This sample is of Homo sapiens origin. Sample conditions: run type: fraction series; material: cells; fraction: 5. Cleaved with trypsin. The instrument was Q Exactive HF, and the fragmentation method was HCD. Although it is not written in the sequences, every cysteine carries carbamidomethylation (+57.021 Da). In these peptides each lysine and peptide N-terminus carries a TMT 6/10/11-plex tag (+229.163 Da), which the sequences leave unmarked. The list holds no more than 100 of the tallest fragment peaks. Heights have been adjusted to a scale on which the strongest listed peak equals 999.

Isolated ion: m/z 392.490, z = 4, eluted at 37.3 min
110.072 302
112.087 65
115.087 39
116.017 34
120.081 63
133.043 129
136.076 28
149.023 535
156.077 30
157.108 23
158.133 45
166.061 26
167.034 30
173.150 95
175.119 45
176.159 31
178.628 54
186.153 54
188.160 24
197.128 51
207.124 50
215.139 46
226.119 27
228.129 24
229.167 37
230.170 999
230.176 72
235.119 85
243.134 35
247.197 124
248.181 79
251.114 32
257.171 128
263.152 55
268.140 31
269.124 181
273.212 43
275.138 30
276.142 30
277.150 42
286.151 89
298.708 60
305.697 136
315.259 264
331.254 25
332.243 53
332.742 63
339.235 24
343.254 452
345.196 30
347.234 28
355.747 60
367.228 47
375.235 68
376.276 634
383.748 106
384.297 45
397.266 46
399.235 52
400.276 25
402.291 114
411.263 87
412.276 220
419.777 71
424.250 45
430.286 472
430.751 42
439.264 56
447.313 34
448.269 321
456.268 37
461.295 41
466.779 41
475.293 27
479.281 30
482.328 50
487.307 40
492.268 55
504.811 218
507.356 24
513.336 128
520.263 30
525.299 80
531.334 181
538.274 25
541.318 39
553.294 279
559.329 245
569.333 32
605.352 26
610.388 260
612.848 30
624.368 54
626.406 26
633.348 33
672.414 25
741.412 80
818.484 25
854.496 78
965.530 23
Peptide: LSELERPHK [99%]
Modified residues: only the fixed ones | Theoretical neutral mass: 1565.9295 Da | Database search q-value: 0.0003 | Protein match: Elongin-A (ELOA, Q14241) | Protein positions: 136-144 | Order not shown by the fragments: none
What each peak is:
376.28  y1
513.34  y2
257.17  y2 2+
610.39  y3
305.70  y3 2+
383.75  y4 2+
448.27  y5 2+
504.81  y6 2+
569.33  y7 2+
612.85  y8 2+
343.25  b1
430.29  b2
559.33  b3
672.41  b4
479.28  b6 2+
375.24  y4-NH3 2+
439.26  y5-H2O 2+
412.28  b2-H2O
541.32  b3-H2O
315.26  a1
402.29  a2
531.33  a3
207.12  int(PH-CO)
215.14  int(EL-CO)
235.12  int(PH)
243.13  int(EL)
268.14  int(ER-H2O)
286.15  int(ER)
399.24  int(LER)
520.26  int(ERPH)
110.07  immonium H
112.09  immonium R-NH3
230.17  intact tag